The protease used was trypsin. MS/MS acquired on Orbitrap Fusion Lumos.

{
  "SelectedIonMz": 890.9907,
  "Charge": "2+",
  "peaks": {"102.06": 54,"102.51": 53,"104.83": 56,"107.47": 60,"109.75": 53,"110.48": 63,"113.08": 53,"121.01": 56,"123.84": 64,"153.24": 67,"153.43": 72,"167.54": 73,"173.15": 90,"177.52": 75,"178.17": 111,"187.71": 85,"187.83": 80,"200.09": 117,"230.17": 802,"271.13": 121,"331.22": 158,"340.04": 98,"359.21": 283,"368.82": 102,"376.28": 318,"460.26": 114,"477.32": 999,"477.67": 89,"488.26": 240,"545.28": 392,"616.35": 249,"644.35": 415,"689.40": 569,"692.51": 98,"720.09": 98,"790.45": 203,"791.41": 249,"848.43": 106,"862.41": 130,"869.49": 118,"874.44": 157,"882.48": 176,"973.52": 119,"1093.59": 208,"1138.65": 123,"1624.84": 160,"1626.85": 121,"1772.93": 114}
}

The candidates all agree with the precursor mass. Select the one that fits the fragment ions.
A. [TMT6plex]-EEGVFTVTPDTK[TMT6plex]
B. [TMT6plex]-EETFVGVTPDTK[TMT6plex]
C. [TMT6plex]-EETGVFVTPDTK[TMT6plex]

A
Tally of matched b and y ions: 9 for A, 6 for B and 6 for C.

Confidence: very high
Peak identities: 477.32 y2+ | 230.17 whole tag | 689.40 y4+ | 644.35 b4+ | 545.28 b3+ | 376.28 y1+ | 359.21 b1+ | 616.35 a4+ | 791.41 b5+ | 488.26 b2+ | 790.45 y5+ | 882.48 precursor-NH3++ | 331.22 a1+ | 874.44 b6-H2O+ | 973.52 b7-H2O+ | 460.26 a2+